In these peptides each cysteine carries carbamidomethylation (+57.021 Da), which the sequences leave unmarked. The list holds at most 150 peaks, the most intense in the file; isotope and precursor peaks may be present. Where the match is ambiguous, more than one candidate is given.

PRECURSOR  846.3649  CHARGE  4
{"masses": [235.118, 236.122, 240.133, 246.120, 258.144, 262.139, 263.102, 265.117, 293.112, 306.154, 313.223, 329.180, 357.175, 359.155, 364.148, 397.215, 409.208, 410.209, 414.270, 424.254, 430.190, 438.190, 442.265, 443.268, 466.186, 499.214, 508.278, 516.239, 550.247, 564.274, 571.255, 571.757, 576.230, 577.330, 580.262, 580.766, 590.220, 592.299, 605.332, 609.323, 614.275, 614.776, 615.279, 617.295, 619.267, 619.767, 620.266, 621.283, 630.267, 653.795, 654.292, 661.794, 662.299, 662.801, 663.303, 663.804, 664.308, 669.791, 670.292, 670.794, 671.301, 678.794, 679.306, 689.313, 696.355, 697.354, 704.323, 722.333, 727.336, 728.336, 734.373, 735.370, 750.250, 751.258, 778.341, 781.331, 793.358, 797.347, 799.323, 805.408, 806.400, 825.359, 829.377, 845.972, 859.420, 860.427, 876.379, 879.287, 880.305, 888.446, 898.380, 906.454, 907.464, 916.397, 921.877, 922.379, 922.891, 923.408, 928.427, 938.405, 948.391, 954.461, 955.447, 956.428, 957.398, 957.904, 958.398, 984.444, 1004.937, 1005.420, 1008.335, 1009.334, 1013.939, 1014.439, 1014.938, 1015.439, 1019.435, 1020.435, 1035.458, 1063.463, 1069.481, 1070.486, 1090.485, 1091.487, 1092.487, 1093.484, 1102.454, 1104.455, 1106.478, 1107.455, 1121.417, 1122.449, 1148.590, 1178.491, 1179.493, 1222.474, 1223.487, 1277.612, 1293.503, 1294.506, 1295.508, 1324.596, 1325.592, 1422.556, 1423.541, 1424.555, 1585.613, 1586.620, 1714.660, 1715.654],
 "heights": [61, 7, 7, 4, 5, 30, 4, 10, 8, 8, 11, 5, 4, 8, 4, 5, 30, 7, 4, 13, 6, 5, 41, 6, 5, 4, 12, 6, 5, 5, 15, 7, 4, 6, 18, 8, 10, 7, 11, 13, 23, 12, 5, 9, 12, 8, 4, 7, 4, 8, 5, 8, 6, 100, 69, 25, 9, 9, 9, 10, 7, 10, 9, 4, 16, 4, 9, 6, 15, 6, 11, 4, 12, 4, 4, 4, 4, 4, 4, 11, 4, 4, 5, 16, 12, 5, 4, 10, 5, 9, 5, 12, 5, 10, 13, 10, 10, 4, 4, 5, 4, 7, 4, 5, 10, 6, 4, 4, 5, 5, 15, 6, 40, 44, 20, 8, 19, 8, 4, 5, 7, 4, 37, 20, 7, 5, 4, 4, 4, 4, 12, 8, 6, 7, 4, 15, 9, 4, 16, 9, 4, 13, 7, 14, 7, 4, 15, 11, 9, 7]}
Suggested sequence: LAKEYEATLEECCAKDDQ[+0.9840]HACYSTVFDK
Confidence: 0.75
Could also be: LAKEYEATLEECCAKDDQHACYSTVFDK selected as M+1 (prob. 0.15)
The 1 Da shift has two readings: isotope or deamidation.
Observed mass: 3381.430 Da
Labelled peaks (first sequence):
262.139  y2
313.223  b3
329.180  internal AKE
359.155  internal KDD
364.148  internal YEA
409.208  y3
410.209  y3 13C
414.270  a4
424.254  b4-H2O
430.190  internal AKDD
442.265  b4
443.268  b4 13C
508.278  y4
550.247  internal KEYE
577.330  a5
592.299  y5-NH3
605.332  b5
609.323  y5
614.275  y10^2
614.776  y10^2 13C
615.279  y10^2 13C2
669.791  y11-H2O^2
670.292  y11-H2O^2 13C
670.794  y11-H2O^2 13C2
671.301  y11-H2O^2 13C3
678.794  y11^2
696.355  y6
697.354  y6 13C
734.373  b6
735.370  b6 13C
805.408  b7
859.420  y7
860.427  y7 13C
888.446  b8-H2O
906.454  b8
907.464  b8 13C
956.428  b16^2
1004.937  b17-H2O^2
1005.420  b17-NH3^2
1013.939  b17^2
1014.439  b17^2 13C
1014.938  b17^2 13C2
1015.439  b17^2 13C3
1090.485  y9
1091.487  y9 13C
1092.487  y9 13C2
1093.484  y9 13C3
1148.590  b10
1277.612  b11

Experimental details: The protease used was trypsin.